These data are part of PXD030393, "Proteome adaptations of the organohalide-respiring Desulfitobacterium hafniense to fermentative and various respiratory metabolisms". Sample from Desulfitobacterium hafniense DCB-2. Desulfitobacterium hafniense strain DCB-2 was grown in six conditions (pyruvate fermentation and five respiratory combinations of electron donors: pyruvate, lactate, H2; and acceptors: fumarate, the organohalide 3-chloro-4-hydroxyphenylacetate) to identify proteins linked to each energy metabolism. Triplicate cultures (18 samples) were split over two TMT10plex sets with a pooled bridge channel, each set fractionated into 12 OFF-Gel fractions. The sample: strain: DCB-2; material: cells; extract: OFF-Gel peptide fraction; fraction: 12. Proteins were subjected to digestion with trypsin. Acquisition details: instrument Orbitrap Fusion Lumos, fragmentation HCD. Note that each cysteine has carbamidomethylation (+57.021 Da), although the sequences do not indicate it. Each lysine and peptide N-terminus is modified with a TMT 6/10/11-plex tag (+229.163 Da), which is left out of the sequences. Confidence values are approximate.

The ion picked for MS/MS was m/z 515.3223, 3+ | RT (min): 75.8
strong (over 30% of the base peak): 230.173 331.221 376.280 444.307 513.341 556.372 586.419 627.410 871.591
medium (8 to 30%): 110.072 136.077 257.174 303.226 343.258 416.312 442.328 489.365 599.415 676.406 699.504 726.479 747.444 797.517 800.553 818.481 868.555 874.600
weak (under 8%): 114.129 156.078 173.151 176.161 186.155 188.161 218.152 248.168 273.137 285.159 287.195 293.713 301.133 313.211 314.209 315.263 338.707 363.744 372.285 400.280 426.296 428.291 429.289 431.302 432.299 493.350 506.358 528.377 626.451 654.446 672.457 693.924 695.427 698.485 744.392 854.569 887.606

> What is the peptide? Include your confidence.
IVNAVAAYHK
ID confidence: high

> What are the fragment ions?
y1 376.280
b4 627.410
intact tag 230.173
b3 556.372
y2 513.341
y2++ 257.174
b5 726.479
b6 797.517
imm(Y) 136.077
imm(H) 110.072
a4 599.415
b2 442.328
b1 343.258
y3 676.406
b7 868.555
y5 818.481
y4 747.444
a1 315.263
a5 698.485
a3 528.377
internal YH 301.133
y3++ 338.707
internal YH-CO 273.137
internal VNA 285.159

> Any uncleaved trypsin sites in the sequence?
Missed cleavages: none.

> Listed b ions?
b1, b2, b3, b4, b5, b6 and b7.

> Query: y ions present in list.
y1, y2, y3, y4 and y5.

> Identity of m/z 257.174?
m/z 257.174 is identified as y2++, representing the last 2 residues (HK), charge 2+.